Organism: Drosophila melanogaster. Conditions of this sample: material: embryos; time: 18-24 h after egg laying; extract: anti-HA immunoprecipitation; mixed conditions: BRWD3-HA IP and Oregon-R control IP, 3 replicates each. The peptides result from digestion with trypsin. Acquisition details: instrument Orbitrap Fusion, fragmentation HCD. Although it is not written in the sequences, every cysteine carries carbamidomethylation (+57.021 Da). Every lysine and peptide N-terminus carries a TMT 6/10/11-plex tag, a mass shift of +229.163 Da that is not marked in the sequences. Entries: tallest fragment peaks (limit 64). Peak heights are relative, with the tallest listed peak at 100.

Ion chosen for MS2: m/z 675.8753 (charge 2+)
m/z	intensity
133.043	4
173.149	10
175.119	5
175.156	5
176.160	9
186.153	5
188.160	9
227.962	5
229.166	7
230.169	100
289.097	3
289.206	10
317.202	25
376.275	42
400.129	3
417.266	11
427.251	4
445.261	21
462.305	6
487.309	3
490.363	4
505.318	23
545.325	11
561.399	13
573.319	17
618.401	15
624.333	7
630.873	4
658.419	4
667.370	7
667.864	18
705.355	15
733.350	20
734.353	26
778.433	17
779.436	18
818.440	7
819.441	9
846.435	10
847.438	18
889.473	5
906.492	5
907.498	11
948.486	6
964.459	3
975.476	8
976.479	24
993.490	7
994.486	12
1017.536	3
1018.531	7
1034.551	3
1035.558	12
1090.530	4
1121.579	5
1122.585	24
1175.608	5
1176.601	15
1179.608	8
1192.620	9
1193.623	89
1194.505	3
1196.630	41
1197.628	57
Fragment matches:
* 376.275 = y(1)+ +K
* 505.318 = y(2)+ +E
* 618.401 = y(3)+ +I
* 778.433 = y(4)+ +C
* 906.492 = y(5)+ +Q
* 1034.551 = y(6)+ +Q
* 317.202 = b(1)+ +S
* 445.261 = b(2)+ +Q
* 573.319 = b(3)+ +Q
* 733.350 = b(4)+ +C
* 846.435 = b(5)+ +I
* 975.476 = b(6)+ +E
* 487.309 = y(2)-H2O+
* 889.473 = y(5)-NH3+
* 427.251 = b(2)-H2O+
* 289.206 = a(1)+
* 417.266 = a(2)+
* 545.325 = a(3)+
* 705.355 = a(4)+
* 818.440 = a(5)+
* 133.043 = imm C(cam)
* 230.169 = tag ion
First choice: SQQCIEK (prob. 0.99)
Modifications: only the fixed ones; Molecular formula: C51[13C]8H101N13[15N]2O18S; Explained intensity: 41%; Cleavages seen: 6 of 6; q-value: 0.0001; Order not shown by the fragments: none